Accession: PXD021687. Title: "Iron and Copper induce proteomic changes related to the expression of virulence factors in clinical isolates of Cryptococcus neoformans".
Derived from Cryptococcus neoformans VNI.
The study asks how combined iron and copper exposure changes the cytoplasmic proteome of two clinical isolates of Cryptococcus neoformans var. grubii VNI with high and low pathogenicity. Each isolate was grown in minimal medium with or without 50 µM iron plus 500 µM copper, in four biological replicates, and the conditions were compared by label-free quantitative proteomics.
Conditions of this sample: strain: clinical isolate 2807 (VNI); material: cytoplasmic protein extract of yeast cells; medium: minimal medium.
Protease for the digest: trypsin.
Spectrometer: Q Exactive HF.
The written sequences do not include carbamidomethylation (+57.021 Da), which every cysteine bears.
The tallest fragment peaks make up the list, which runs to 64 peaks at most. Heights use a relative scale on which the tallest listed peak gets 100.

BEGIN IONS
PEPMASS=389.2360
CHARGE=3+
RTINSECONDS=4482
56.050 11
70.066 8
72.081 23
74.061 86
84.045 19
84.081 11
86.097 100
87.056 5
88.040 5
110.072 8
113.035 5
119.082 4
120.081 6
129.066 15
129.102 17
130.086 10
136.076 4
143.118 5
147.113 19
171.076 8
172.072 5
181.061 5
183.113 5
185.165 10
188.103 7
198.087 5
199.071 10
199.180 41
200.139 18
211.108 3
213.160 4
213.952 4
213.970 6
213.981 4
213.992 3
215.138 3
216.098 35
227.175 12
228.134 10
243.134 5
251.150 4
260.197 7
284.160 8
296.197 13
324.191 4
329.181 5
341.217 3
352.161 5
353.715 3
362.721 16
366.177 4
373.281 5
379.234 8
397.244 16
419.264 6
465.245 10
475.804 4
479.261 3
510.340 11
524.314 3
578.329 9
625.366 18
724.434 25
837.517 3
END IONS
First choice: TNLIVDHLLK
ID confidence: secure
PTMs: none | Molecular formula: C53H92N14O15 | Monoisotopic mass: 1164.6867 Da | Mass error: -0.4 ppm | Backbone bonds with an ion: 8 of 9 | Protein: 5-formyltetrahydrofolate cyclo-ligase (CNAG_00589, J9VJD7) | Location: 80-89 | Species: Cryptococcus neoformans | Precursor neutral mass: 1164.686 Da | Order not shown by the fragments: T1-N2
Interpreted peaks: 86.10 is immonium L/I; 74.06 is y(1)++; 199.18 is internal-LI-CO; 216.10 is b(2)+; 724.43 is y(6)+; 72.08 is immonium V; 147.11 is y(1)+; 625.37 is y(5)+; 200.14 is internal-NL-CO; 129.10 is y(1)-H2O+; 362.72 is y(6)++; 227.18 is internal-LI; 84.08 is immonium K-NH3; 510.34 is y(4)+; 130.09 is y(1)-NH3+; 228.13 is internal-NL; 465.25 is internal-IVDH; 185.17 is internal-IV-CO; 199.07 is b(2)-NH3+; 110.07 is immonium H; 260.20 is y(2)+; 188.10 is a(2)+; 419.26 is y(7)++; 373.28 is y(3)+; 352.16 is internal-VDH; 198.09 is b(2)-H2O+; 88.04 is immonium D; 329.18 is b(3)+; 87.06 is immonium N; 366.18 is internal-DHL; 251.15 is internal-HL; 475.80 is y(8)++; 213.16 is internal-IV; 837.52 is y(7)+; 341.22 is internal-NLI; 479.26 is internal-DHLL; 353.72 is y(6)-H2O++